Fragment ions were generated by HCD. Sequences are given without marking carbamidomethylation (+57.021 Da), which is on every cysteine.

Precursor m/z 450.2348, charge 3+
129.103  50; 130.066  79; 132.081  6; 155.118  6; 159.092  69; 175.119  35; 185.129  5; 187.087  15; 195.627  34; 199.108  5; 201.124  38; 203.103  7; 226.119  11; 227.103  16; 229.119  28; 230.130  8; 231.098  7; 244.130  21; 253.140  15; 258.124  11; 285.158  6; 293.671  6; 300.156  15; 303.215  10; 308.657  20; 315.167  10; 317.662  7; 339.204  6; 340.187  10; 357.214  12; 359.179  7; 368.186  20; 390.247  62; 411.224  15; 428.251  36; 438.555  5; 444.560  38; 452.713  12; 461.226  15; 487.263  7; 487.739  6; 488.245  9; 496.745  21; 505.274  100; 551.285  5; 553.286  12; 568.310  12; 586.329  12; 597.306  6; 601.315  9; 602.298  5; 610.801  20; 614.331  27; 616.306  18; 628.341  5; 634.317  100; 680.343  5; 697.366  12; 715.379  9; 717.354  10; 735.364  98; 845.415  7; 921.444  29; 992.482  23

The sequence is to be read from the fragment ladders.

For the precursor at m/z 450.2348 in charge state 3+, the neutral mass is 1347.683 Da.

The y series goes from the C-terminus, and its starting value is water plus a proton (19.018):
y1 175.119: +156.101 = R
y2 303.215: +128.096 = K
y3 390.247: +87.032 = S
y4 505.274: +115.027 = D
y5 634.317: +129.043 = E
y6 735.364: +101.047 = T
y7 921.444: +186.080 = W
y8 992.482: +71.038 = A
From the last y ion to the intact peptide (MH+): 356.21 = an unresolved gap

b ions in order from the N-terminus, measured from a proton (1.007):
b2 244.130: +243.123 = a gap that could be D + K, or R + S
b3 357.214: +113.084 = L/I
b4 428.251: +71.037 = A
b5 614.331: +186.080 = W
b6 715.379: +101.048 = T

Result: {243.123}LAWTEDSKR, incomplete where a mass is shown. L = Leu or Ile.

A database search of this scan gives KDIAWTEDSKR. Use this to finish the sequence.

243.123 = KD (calculated 243.122)
Its calculated mass is 1347.678 Da, and the precursor gives 1347.683.

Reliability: high, 99%
Interpreted peaks: 175.119 [y1], 303.215 [y2], 390.247 [y3], 195.627 [y3++], 505.274 [y4], 253.140 [y4++], 634.317 [y5], 317.662 [y5++], 735.364 [y6], 368.186 [y6++], 921.444 [y7], 461.226 [y7++], 992.482 [y8], 496.745 [y8++], 553.286 [y9++], 610.801 [y10++], 244.130 [b2], 357.214 [b3], 428.251 [b4], 614.331 [b5], 715.379 [b6], 487.263 [y4-H2O], 488.245 [y4-NH3], 616.306 [y5-H2O], 308.657 [y5-H2O++], 717.354 [y6-H2O], 359.179 [y6-H2O++], 452.713 [y7-NH3++], 487.739 [y8-H2O++], 226.119 [b2-H2O], 227.103 [b2-NH3], 339.204 [b3-H2O], 340.187 [b3-NH3], 411.224 [b4-NH3], 597.306 [b5-NH3], 697.366 [b6-H2O], 444.560 [precursor-NH3+++], 185.129 [int. IA], 201.124 [int. DI-CO], 203.103 [int. TE-CO], 229.119 [int. DI], 230.130 [int. AW-CO], 231.098 [int. TE], 258.124 [int. AW], 300.156 [int. DIA], 159.092 [immonium W]